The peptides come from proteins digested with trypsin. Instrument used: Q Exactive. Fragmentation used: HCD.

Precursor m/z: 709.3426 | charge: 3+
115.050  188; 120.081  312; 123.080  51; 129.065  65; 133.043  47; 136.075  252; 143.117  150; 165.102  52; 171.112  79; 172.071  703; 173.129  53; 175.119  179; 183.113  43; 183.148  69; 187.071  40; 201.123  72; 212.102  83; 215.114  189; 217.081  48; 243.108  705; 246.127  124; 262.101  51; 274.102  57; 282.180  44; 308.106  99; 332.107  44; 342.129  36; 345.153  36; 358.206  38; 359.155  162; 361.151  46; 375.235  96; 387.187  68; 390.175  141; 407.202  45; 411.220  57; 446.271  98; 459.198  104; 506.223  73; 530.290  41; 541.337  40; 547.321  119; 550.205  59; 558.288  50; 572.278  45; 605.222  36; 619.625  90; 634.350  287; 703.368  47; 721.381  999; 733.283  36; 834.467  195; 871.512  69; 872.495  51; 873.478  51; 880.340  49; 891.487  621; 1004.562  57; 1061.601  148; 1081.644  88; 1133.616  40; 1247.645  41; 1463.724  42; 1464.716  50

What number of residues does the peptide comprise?
Its length is 21 residues.

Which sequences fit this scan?
(carb)-AGAFC(cam)LSEDAGLGISSTASLR (0.90)

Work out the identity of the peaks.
{"b1": 115.05, "F immonium": 120.08, "internal GA": 129.07, "C(cam) immonium": 133.04, "internal GL-CO": 143.12, "internal GL": 171.11, "b2": 172.07, "internal LS-CO": 173.13, "y1": 175.12, "internal LS-H2O": 183.11, "internal DA": 187.07, "internal LS": 201.12, "a3": 215.11, "internal SE": 217.08, "b3": 243.11, "internal FC(cam)": 308.11, "internal SED": 332.11, "y3-NH3": 358.21, "internal C(cam)LS": 361.15, "y3": 375.24, "b4": 390.18, "y4": 446.27, "y5-NH3": 530.29, "y5": 547.32, "b5": 550.21, "y6": 634.35, "y7-H2O": 703.37, "y7": 721.38, "y8": 834.47, "y9-H2O": 873.48, "y9": 891.49, "y10": 1004.56, "y11": 1061.60, "y13": 1247.65, "y15": 1463.72, "y15 M+1": 1464.72}

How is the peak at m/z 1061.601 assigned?
The peak at m/z 1061.601 comes from y11, that is, the last 11 residues (GLGISSTASLR), charge 1+.